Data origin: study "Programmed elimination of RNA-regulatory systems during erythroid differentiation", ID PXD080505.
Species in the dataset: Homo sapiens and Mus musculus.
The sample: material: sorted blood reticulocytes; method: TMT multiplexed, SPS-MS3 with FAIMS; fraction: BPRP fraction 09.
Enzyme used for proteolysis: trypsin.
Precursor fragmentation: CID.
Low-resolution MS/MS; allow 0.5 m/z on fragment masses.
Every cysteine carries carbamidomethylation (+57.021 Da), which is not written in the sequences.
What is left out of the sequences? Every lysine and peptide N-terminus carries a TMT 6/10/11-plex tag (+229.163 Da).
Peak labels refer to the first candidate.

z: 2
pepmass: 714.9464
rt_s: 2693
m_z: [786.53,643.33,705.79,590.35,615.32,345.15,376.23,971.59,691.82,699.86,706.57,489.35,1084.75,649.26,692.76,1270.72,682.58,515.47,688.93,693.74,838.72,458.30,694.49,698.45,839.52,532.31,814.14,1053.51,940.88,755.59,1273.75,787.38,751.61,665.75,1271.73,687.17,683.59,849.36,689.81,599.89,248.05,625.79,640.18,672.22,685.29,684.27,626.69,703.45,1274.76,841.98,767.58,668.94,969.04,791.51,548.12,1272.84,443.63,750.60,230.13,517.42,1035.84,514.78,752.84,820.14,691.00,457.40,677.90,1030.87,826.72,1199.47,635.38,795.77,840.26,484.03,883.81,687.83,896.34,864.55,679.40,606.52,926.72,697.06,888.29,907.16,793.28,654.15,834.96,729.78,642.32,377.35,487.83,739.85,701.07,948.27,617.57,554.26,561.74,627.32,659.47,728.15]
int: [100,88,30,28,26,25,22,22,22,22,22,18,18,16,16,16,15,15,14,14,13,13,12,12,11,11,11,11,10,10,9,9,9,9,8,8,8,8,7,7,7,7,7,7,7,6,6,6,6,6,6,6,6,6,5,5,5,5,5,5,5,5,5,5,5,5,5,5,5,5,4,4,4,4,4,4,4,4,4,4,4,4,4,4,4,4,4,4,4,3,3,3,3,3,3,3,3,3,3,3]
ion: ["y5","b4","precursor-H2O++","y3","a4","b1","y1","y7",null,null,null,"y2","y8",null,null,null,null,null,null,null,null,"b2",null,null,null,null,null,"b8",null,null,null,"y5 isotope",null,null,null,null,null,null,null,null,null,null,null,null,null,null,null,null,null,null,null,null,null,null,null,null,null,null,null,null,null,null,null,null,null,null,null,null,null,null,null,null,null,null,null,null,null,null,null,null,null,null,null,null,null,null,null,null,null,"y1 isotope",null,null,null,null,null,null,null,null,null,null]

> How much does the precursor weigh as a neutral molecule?
Mass (neutral) 1427.878 Da, computed as (m/z − 1.00728) × 2.

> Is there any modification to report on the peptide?
The answer is no.

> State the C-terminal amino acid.
K, that is, lysine.

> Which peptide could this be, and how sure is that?
DLGQPVTLK
Confidence: 99%

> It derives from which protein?
Hormone-sensitive lipase (Lipe, P54310, Mus musculus), residues 709 to 717.

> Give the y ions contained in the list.
y1, y2, y3, y5, y7 and y8.

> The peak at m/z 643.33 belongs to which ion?
m/z 643.33: b4, the first 4 residues (DLGQ), charge 1+.